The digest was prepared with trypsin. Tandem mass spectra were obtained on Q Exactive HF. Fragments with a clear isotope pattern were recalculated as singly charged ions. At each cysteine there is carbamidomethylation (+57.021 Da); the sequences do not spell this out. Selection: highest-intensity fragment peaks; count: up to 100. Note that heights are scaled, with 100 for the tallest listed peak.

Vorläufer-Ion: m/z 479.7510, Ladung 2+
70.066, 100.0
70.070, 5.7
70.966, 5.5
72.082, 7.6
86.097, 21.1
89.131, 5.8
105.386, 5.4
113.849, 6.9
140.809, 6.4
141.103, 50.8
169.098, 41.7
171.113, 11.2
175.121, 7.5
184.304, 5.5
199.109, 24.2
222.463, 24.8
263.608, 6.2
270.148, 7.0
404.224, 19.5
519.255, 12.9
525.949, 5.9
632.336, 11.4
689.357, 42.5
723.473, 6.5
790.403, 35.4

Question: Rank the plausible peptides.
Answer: APTGLDQTR - confident, 99%

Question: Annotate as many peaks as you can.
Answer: [(175.121, "y1 +R"), (404.224, "y3 +QT"), (519.255, "y4 +D"), (632.336, "y5 +L"), (689.357, "y6 +G"), (790.403, "y7 +T"), (169.098, "b2 +AP"), (270.148, "b3 +T"), (141.103, "a2"), (171.113, "internal GL"), (199.109, "internal PT"), (70.066, "Imm-P"), (86.097, "Imm-L/I")]

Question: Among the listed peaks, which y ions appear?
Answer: y1, y3, y4, y5, y6 and y7.

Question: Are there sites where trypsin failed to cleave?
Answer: No, none.

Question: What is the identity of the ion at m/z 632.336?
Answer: Assignment for m/z 632.336: y5, i.e. the last 5 residues (LDQTR), charge 1+.